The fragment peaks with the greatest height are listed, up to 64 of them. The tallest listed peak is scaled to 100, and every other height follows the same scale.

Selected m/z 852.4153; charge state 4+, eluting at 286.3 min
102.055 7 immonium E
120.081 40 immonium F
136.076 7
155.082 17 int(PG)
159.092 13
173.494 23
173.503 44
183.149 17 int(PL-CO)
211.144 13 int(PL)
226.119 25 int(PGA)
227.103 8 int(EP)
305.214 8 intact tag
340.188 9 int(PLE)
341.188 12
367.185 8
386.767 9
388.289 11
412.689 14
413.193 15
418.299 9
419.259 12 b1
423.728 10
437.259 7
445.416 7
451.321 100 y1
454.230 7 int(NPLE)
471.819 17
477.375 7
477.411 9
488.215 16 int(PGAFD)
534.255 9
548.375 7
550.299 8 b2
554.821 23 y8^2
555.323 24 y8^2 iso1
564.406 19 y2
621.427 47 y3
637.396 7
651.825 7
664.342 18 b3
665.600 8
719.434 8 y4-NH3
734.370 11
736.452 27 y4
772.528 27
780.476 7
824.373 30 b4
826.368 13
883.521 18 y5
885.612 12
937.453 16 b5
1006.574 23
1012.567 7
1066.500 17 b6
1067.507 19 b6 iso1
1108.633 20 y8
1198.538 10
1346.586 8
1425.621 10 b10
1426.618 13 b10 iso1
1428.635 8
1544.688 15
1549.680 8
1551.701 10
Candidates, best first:
1. [+304.2071]-NMNC[+57.0215]IEMGGNPLENSGFEPGAFDGLK[+304.2071]: very high
Modifications: a TMTpro tag on the N-terminus, carbamidomethylation on C4 and a TMTpro tag on K26 | Monoisotopic mass: 3405.6289 Da | Explained intensity: 59% | Backbone bonds with an ion: 13 of 25 | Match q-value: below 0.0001 | Source protein: Biglycan (Bgn, P28653)

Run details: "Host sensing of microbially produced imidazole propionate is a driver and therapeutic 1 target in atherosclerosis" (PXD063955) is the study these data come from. The sample comes from Mus musculus. Enzymatic digestion was performed using trypsin. Acquisition: HCD on Orbitrap Fusion.